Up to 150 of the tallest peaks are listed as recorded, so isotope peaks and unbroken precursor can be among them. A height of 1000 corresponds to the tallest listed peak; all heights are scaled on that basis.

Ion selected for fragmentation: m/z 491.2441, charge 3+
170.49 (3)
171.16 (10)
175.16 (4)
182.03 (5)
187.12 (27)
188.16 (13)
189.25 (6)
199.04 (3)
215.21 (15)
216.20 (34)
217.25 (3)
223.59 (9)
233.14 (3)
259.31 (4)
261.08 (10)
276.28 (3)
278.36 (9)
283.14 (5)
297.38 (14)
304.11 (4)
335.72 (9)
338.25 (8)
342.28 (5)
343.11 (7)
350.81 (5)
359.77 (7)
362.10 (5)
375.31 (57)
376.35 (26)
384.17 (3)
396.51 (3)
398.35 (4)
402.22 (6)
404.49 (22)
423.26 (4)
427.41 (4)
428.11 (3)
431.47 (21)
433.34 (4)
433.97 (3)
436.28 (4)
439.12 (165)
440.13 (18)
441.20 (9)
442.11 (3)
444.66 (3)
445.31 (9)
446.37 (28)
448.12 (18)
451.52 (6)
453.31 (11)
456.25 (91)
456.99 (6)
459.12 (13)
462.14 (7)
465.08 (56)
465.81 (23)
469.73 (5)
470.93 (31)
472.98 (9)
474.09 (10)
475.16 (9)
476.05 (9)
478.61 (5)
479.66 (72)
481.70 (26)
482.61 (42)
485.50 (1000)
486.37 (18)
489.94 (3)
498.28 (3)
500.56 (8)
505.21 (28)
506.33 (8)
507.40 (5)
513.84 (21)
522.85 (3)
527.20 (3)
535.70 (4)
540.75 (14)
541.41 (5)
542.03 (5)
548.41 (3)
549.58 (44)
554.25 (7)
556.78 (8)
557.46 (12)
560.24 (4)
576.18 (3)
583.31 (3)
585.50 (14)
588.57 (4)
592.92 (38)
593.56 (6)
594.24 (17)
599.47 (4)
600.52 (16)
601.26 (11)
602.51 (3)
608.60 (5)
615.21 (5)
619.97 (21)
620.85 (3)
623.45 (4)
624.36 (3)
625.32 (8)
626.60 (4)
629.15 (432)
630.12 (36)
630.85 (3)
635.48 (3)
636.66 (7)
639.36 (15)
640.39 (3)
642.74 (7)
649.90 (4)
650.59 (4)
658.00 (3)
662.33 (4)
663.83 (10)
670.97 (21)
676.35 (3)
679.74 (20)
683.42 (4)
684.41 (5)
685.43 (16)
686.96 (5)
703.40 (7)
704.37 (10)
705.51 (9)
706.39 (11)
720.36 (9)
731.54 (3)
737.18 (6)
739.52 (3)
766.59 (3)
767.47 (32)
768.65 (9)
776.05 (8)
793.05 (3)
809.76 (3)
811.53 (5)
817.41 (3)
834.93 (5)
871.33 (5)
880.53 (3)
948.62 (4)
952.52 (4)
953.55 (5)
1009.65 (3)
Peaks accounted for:
ion	m/z
y(3)	375.31
y(4)	446.37
y(11)^2	629.15
y(12)^2	679.74
b(2)	216.20
b(9)^2	513.84
b(10)^2	549.58
y(11)-H2O^2	619.97
b(5)-NH3	456.25
b(8)-H2O^2	431.47
prec-H2O^3	485.50
Call: NTGSIKYDFAAER (99%)
PTMs: none | Chemical formula: C64H98N18O22 | Theoretical neutral mass: 1470.7103 Da | Matched intensity: 55% | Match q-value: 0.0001 | Observed mass: 1470.710 Da | Residues whose order the peaks leave open: G3-F9, A11-R13

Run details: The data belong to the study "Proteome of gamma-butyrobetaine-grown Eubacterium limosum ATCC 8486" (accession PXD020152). Sample organism: Eubacterium limosum. Sample conditions: strain: ATCC 8486; genome: CP019962.1; material: cells; treatment: gamma-butyrobetaine as growth substrate; dose: 50 mM; medium: defined anaerobic low salt medium. Peptides were produced with trypsin as the protease. Instrument used: Orbitrap Fusion. Low-resolution MS/MS; allow 0.5 m/z on fragment masses.